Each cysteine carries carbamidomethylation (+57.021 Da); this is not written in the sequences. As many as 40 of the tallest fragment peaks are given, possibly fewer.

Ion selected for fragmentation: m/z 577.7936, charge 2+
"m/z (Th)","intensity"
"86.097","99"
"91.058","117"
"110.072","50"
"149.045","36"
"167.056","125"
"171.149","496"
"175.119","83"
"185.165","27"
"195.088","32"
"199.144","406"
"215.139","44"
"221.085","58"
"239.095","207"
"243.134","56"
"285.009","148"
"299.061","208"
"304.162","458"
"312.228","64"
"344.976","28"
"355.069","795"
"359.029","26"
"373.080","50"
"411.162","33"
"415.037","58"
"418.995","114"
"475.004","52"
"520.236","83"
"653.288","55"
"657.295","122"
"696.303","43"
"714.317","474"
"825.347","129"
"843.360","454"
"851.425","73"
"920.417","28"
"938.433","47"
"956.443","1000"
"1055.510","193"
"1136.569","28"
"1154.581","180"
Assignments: y1 at 175.119 | y2 at 304.162 | y4 at 520.236 | y5 at 657.295 | y6 at 714.317 | y7 at 843.360 | y8 at 956.443 | y9 at 1055.510 | b2 at 199.144 | b3 at 312.228 | b8 at 851.425 | y6-H2O at 696.303 | y7-H2O at 825.347 | y8-H2O at 938.433 | a2 at 171.149 | precursor at 1154.581 | int(GH) at 195.088 | int(LE-CO) at 215.139 | int(LE) at 243.134 | int(GHTD) at 411.162 | imm. L/I at 86.097 | imm. H at 110.072
What it could be:
1. VVLEGHTDER (0.99)
Mods: none
Calculated mass: 1153.5728 Da
Backbone bonds with an ion: 8 of 9
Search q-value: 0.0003
Protein: Peptidoglycan-associated lipoprotein (pal, Q9I4Z4)

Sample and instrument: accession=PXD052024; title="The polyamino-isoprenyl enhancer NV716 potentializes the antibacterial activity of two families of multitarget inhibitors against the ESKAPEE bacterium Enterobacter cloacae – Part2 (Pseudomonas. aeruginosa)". The sample is from Pseudomonas aeruginosa BWHPSA046. Lysate (1 mg/mL) incubated with CyC32yne 200 µM or DMSO overnight; click reaction with desthiobiotin-PEG3-azide; acetone precipitation; streptavidin enrichment; in-gel trypsin digestion; nanoLC-MS/MS on Q Exactive Plus (HCD). Sample conditions: strain: PAO1; material: total cell lysate; extract: streptavidin enrichment of desthiobiotin-clicked proteins. The proteins were cleaved with trypsin. Analysis was carried out on Q Exactive Plus. The peak lists were processed by MaxQuant, which moves fragments of known charge to their 1+ m/z.